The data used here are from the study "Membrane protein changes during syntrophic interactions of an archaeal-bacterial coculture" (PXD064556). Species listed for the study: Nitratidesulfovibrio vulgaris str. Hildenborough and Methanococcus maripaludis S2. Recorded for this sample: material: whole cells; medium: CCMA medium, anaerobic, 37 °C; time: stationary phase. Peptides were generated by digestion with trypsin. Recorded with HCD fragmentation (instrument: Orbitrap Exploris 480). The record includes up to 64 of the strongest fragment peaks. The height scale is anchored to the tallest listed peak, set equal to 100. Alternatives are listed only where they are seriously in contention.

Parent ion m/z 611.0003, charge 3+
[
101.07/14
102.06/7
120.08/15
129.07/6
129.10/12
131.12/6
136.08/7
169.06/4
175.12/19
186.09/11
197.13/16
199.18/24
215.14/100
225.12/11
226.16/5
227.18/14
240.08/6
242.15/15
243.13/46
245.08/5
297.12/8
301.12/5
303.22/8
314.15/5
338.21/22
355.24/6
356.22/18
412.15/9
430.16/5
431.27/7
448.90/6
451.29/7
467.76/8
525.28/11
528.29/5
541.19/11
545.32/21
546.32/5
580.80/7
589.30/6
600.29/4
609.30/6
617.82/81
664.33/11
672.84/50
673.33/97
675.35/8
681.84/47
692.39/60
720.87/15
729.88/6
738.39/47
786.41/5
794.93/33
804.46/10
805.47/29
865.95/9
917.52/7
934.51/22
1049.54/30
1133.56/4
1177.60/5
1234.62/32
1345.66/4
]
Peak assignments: 175.12: y1 +R; 303.22: y2 +K; 431.27: y3 +Q; 545.32: y4 +N; 692.39: y5 +F; 805.47: y6 +I; 934.51: y7 +E; 467.76: y7++; 1049.54: y8 +D; 525.28: y8++; 1177.60: y9 +Q; 589.30: y9++; 1234.62: y10 +G; 617.82: y10++; 681.84: y11++ +Q; 738.39: y12++ +L; 794.93: y13++ +L; 243.13: b2 +EI; 356.22: b3 +L; 528.29: y4-NH3; 580.80: y9-NH3++; 609.30: y10-NH3++; 1345.66: y11-NH3; 672.84: y11-H2O++; 673.33: y11-NH3++; 786.41: y13-NH3++; 225.12: b2-H2O; 338.21: b3-H2O; 451.29: b4-H2O; 102.06: a1; 215.14: a2; 186.09: internal QG; 199.18: internal IL-CO; 227.18: internal IL; 242.15: internal LQ; 245.08: internal DE; 301.12: internal GQD; 314.15: internal QGQ; 355.24: internal LLQ; 430.16: internal GQDE; 101.07: Imm-Q; 120.08: Imm-F
Candidates, best first:
* EILLQGQDEIFNQKR (99%)
Molecular formula: C80H131N23O26; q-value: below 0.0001; Protein's organism: Nitratidesulfovibrio vulgaris; Measured neutral mass: 1829.979 Da